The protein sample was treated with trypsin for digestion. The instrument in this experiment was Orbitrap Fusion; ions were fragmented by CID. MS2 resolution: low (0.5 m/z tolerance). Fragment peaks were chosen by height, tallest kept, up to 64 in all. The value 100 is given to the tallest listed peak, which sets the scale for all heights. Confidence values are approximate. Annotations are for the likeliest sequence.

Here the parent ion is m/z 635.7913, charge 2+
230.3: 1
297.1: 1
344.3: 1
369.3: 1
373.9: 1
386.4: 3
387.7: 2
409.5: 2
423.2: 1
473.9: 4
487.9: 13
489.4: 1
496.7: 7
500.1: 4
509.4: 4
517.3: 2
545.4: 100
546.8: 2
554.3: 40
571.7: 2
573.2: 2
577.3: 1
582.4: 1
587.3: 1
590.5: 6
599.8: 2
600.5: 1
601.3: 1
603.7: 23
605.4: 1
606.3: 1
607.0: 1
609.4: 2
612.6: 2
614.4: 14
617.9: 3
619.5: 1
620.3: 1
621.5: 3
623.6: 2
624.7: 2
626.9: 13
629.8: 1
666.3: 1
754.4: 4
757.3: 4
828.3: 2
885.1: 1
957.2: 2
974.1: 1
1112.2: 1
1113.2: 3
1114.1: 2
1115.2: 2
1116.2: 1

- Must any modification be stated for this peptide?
  Yes, the peptide bears a TMT 6/10/11-plex tag on the N-terminus and carbamidomethylation on C4.

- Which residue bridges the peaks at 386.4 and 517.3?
  Taking the difference yields 130.9, in agreement with methionine (M), residue mass 131.0.

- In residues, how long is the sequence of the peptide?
  A total of 8 residues.

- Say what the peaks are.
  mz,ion
754.4,y6
386.4,b1
517.3,b2
614.4,b3
387.7,b4^2
487.9,b6^2
545.4,b7^2
757.3,b4-NH3
626.9,parent-H2O^2

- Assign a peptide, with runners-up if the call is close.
  (tmt)-RMPC(cam)AEDY
Probability correct: 99%